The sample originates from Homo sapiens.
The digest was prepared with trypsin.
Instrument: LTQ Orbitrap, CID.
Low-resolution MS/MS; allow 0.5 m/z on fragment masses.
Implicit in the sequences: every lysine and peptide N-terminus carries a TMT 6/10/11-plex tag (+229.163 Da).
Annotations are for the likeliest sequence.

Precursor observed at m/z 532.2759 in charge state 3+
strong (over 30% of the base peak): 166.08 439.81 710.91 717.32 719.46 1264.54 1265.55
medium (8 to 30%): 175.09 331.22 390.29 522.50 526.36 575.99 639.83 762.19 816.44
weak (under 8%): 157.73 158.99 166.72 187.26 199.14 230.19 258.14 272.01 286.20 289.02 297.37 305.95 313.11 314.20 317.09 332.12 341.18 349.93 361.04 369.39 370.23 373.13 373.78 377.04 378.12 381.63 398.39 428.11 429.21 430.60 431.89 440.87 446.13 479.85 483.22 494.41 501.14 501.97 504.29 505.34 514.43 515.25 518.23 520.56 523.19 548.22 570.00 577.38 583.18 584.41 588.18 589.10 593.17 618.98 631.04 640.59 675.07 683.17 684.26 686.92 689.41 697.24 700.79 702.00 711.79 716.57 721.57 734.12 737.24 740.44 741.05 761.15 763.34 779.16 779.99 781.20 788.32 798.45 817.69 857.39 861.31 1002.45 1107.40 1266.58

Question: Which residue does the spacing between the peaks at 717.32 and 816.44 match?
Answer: Observed difference: 99.12. Matching residue: valine (V). Residue mass: 99.07.

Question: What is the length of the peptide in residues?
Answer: 11 residues.

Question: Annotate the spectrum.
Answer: 175.09 [y1 +R], 331.22 [y2 +R], 166.08 [y2^2+], 446.13 [y3 +D], 390.29 [y5^2+ +WF], 439.81 [y6^2+ +V], 504.29 [y7^2+ +E], 639.83 [y10^2+ +PSS], 317.09 [b1 +S], 717.32 [b5], 816.44 [b6 +V], 1002.45 [b7 +W], 1264.54 [b9 +FD], 710.91 [b10^2+ +R], 314.20 [y2-17], 429.21 [y3-17], 483.22 [b3-18], 526.36 [p-18^3+], 158.99 [W immonium], 1265.55 [b9 isotope]

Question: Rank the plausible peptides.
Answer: SPSSEVWFDRR
Match confidence: 99%